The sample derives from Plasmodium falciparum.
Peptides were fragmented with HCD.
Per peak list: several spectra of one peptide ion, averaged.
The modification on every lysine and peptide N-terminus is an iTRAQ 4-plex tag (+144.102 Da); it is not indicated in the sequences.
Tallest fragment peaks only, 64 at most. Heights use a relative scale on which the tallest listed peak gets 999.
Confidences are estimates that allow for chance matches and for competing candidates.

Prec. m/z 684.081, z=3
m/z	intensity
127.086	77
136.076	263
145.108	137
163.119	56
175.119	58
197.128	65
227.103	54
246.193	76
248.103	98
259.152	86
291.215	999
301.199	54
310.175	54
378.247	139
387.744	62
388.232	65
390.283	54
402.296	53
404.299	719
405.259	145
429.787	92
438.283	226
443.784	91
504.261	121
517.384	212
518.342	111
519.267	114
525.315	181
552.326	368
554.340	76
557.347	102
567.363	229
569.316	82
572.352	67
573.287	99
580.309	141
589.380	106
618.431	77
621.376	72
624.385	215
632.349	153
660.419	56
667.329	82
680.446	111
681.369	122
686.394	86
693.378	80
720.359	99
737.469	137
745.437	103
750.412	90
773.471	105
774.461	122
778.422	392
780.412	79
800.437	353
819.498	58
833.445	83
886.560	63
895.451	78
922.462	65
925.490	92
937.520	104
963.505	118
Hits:
1. KLENLLNQEIYLK [99%]
Molecular formula: C86[13C]9H160N21[15N]3O25
Matched intensity: 32%
Stretches of unproven order: K1-N4, L6-N7
Interpreted peaks: {"136.076": "imm Y", "145.108": "cleaved tag", "291.215": "y1", "404.299": "y2", "443.784": "b5²⁺", "557.347": "b7²⁺", "567.363": "y3", "621.376": "b8²⁺", "680.446": "y4", "773.471": "b4", "886.560": "b5"}